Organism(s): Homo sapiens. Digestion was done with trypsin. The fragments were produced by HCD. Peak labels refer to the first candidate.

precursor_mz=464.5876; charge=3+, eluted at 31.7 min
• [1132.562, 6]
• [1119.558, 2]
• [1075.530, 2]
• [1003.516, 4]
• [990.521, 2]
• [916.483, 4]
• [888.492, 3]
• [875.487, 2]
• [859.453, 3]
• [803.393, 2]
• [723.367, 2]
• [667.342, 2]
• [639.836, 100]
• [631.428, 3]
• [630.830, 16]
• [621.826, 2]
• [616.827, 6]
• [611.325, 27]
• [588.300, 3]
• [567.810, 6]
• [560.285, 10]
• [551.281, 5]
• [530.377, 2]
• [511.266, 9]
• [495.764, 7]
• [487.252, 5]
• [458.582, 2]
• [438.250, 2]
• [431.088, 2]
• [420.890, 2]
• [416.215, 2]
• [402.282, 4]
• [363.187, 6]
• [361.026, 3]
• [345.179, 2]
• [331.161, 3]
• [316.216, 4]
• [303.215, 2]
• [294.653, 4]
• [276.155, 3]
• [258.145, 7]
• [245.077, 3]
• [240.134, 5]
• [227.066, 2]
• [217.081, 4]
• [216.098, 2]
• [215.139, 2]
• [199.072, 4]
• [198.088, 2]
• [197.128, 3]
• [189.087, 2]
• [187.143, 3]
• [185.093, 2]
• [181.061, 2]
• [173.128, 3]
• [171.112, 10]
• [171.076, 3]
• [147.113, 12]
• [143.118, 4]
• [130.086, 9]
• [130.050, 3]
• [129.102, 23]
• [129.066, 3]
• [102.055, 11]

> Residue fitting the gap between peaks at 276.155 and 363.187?
That is a gap of 87.032, so it matches serine (S) (residue mass 87.032).

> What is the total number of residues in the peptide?
A total of 13 residues.

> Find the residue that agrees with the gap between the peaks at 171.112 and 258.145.
Spacing 87.033 -> serine (S), residue mass 87.032.

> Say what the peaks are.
{"y(1)": 147.113, "y(2)": 276.155, "y(3)": 363.187, "y(9) 2+": 511.266, "y(10) 2+": 567.810, "y(11) 2+": 611.325, "y(12) 2+": 639.836, "b(2)": 171.112, "b(3)": 258.145, "b(9)": 916.483, "y(1)-H2O": 129.102, "y(1)-NH3": 130.086, "y(3)-H2O": 345.179, "y(9)-H2O": 1003.516, "y(12)-H2O 2+": 630.830, "b(3)-H2O": 240.134, "a(2)": 143.118, "a(9)": 888.492, "precursor-H2O 3+": 458.582, "internal-SE-CO": 189.087, "internal-QS-H2O": 198.088, "internal-SE-H2O": 199.072, "internal-QS": 216.098, "internal-SE": 217.081, "internal-QSSL": 416.215, "immonium E": 102.055}

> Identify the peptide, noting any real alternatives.
IGSISRQSSLSEK
Confidence: 99%